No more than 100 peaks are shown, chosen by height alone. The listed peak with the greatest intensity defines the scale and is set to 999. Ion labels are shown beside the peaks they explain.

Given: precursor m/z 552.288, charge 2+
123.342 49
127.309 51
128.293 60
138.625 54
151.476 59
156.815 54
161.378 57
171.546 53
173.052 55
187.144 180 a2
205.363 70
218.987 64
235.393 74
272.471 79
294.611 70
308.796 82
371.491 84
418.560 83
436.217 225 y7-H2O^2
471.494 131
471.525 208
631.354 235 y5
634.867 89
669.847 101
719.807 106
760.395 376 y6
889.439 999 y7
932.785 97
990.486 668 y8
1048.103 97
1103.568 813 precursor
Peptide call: LTEEAEQKR
Estimated confidence: 99%
Competing matches: none
Molecular formula: C45H78N14O18 | Monoisotopic mass: 1102.5619 Da | Matched intensity: 64% | Bonds covered: 4 of 8 | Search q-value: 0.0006 | Order taken from the database: A5-R9

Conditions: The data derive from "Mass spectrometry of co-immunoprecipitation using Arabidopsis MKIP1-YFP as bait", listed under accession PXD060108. Material from Arabidopsis thaliana was analysed. Experimental condition: strain: Col-0; extract: anti-YFP co-immunoprecipitate. Proteins were digested with trypsin. The instrument used was Q Exactive. Charge deconvolution was applied to those fragments whose charge was readable.